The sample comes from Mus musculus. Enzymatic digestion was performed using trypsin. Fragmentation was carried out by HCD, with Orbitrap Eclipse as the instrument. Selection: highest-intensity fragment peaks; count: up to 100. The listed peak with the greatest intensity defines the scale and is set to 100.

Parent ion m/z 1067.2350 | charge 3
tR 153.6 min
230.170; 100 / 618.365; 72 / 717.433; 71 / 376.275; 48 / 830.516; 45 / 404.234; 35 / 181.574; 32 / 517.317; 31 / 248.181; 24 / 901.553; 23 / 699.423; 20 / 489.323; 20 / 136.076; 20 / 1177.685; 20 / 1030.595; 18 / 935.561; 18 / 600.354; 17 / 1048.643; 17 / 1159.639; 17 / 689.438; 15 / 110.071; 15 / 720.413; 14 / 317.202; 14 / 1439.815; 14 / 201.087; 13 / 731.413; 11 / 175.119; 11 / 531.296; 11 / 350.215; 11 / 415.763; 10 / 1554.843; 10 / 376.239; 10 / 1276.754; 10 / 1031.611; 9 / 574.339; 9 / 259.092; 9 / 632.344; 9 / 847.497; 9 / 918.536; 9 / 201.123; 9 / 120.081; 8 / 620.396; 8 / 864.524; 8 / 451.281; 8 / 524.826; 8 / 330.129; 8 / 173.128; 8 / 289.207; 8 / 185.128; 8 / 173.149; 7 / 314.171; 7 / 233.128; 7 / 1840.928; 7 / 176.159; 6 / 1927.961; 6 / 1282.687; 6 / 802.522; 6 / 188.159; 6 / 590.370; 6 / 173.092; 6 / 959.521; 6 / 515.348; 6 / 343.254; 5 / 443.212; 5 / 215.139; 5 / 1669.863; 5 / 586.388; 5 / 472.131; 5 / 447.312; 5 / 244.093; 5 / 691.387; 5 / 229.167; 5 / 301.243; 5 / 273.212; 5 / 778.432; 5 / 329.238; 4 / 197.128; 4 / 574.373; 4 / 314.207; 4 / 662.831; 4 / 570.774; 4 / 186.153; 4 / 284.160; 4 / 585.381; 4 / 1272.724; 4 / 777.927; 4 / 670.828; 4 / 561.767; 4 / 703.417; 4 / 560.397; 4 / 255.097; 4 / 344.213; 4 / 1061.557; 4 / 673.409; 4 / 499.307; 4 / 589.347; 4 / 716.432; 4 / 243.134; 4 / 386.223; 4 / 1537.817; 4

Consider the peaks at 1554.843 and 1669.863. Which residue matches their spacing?
Measured gap 115.020 versus residue mass 115.027: a match to aspartate (D).

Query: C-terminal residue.
Lysine, symbol K.

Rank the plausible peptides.
[+229.1629]-SSITVIAEELSGNDDYVELAFNARK[+229.1629], firm

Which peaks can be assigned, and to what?
120.081 → imm. F
136.076 → imm. Y
173.092 → AE-CO internal
173.128 → SI-CO internal
185.128 → IA internal
197.128 → IT-H2O internal
201.087 → AE internal
201.123 → SI internal
215.139 → IT internal
230.170 → tag ion
243.134 → EL internal
259.092 → EE internal
289.207 → a1
314.171 → IAE internal
314.207 → ITV internal
317.202 → b1
330.129 → AEE internal
376.239 → a2
376.275 → y1
386.223 → b2-H2O
404.234 → b2
443.212 → IAEE internal
489.323 → a3
499.307 → b3-H2O
515.348 → y2-NH3
517.317 → b3
524.826 → y7++
586.388 → y3-NH3
589.347 → y8++
590.370 → a4
600.354 → b4-H2O
618.365 → b4
689.438 → a5
699.423 → b5-H2O
717.433 → b5
720.413 → y10++
777.927 → y11++
778.432 → y11++ M+1
802.522 → a6
830.516 → b6
847.497 → y5-NH3
864.524 → y5
901.553 → b7
918.536 → y6-NH3
935.561 → y6
1030.595 → b8
1031.611 → y7-NH3
1048.643 → y7
1061.557 → precursor-NH3+++
1159.639 → b9
1177.685 → y8
1272.724 → b10
1276.754 → y9
1439.815 → y10
1537.817 → y11-NH3
1554.843 → y11
1669.863 → y12
1840.928 → y14
1927.961 → y15

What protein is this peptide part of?
Copine-4 (Cpne4, Q8BLR2), residues 141 to 165.

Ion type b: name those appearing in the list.
b1, b2, b3, b4, b5, b6, b7, b8, b9 and b10.

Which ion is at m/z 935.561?
That's y6 at m/z 935.561, in other words the last 6 residues (AFNARK), charge 1+.

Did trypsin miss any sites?
1, located after R24.